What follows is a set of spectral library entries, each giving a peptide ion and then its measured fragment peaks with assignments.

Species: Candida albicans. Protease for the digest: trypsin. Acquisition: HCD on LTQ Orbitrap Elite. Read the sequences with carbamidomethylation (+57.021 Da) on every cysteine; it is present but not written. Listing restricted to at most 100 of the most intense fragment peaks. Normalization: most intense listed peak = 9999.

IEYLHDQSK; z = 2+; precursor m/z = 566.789
101.072,308 <imm(Q)>
101.108,295 <imm(K)>
102.056,1256 <imm(E)>
110.072,4282 <imm(H)>
119.050,288
120.082,4965
127.088,496
129.103,3327 <y1-H2O>
130.087,2102 <y1-NH3>
131.119,2158
136.076,9999 <imm(Y)>
141.103,347
147.114,2394 <y1>
155.083,419
170.130,330
175.120,754
197.128,446
204.136,443
208.098,421
212.103,340
215.140,8837 <a2>
216.101,474 <int QS>
216.135,1858 <y2-H2O>
223.157,435 <int LH-CO>
225.124,768 <b2-H2O>
230.114,318 <y4-H2O++>
234.146,1918 <y2>
240.136,577
242.151,1022
243.135,9096 <b2>
244.094,340 <int DQ>
249.161,1438 <int YL-CO>
251.152,1102 <int LH>
253.094,2539 <int HD>
265.119,1227 <int EY-CO>
277.154,454 <int YL>
283.146,2003
287.171,762
293.115,709 <int EY>
307.650,1666 <y5++>
310.178,522
311.139,329
327.168,1348
344.194,850 <y3-H2O>
345.178,1389 <y3-NH3>
362.206,1678 <y3>
363.143,923
364.192,698 <y6++>
366.180,813 <int LHD>
381.151,898 <int HDQ>
384.152,354
398.208,471
406.200,2029 <b3>
414.215,1006 <int YLH>
445.724,1811 <y7++>
450.171,649
459.222,362 <y4-H2O>
460.210,294 <y4-NH3>
468.186,809 <int HDQS>
477.233,4206 <y4>
481.245,794
486.196,530
487.259,475
494.239,458 <int LHDQ>
501.241,1955 <y8-H2O++>
508.253,8080
510.246,1254 <y8++>
515.196,351
519.241,297
529.243,1130 <int YLHD>
537.233,324
546.268,616
568.778,415
579.252,287
581.273,303
596.278,1819 <y5-H2O>
614.293,7421 <y5>
618.294,299
640.275,614
657.301,812
658.290,719
709.365,317 <y6-H2O>
710.323,355
727.378,3440 <y6>
729.377,305
744.341,488
745.331,318
762.366,594
771.372,502 <b6>
786.342,428
807.336,446
824.358,840
855.387,398
872.422,641
873.403,854
874.396,318
890.441,5580 <y7>
993.516,1005
1001.471,837 <y8-H2O>
1019.485,2890 <y8>
Estimated probability: 99%

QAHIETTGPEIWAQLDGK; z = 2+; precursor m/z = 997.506
101.072,1229 <a1>
110.072,3462 <imm(H)>
120.082,2558
129.103,3513 <y1-H2O>
130.087,1503 <y1-NH3>
136.076,5341
143.119,2057
147.114,2946 <y1>
155.082,1576
159.093,2145 <imm(W)>
171.114,911
173.093,1071
175.120,823
187.145,1456
197.130,1258
204.135,3174 <y2>
212.104,4733
215.140,1551
223.156,1017
230.115,1549
248.162,1478
249.161,4758
251.151,1044
254.151,1429
260.198,920
272.161,1795
298.178,773
313.152,972
315.204,1933
317.110,881
319.158,2126 <y3>
320.136,1847 <b3-NH3>
337.162,3610 <b3>
343.200,1149
355.200,1572
356.199,767
362.207,2568
392.182,744
407.269,1538
408.227,972
426.236,1908
428.143,754
432.249,1644 <y4>
444.246,1356
446.156,2597
450.250,1089 <b4>
475.290,1089
476.291,1122
539.323,756
546.324,1084
547.328,1139
548.203,793
558.330,832
560.305,1038 <y5>
562.270,825 <b5-NH3>
565.229,1105
579.292,830 <b5>
593.224,7050
631.342,1606 <y6>
660.370,1367
668.380,962
732.405,1027
740.292,1307
745.383,1186
817.425,1604 <y7>
819.407,1343
846.456,1266
898.455,1016
918.471,782
960.499,1512
961.503,1788
979.988,925
988.497,1151 <precursor-H2O++>
989.007,1722 <precursor-NH3++>
999.477,9999
1000.543,1540
1106.551,2688
1147.572,820
1148.569,947
1156.580,980 <y10>
1203.610,1882
1204.607,3310
1213.633,1478 <y11>
1214.619,1128
1256.717,798
1314.659,1255 <y12>
1315.654,1537 <y12 isotope>
1316.631,981
1332.641,1122
1382.669,1129
1415.695,1164 <y13>
1417.710,1288 <b13-NH3>
1432.689,932
1433.706,2214
1434.721,3154 <b13>
1544.776,1384 <y14>
1545.774,1573 <y14 isotope>
1610.784,2359
1612.758,1049
1648.816,882
Estimated probability: 99%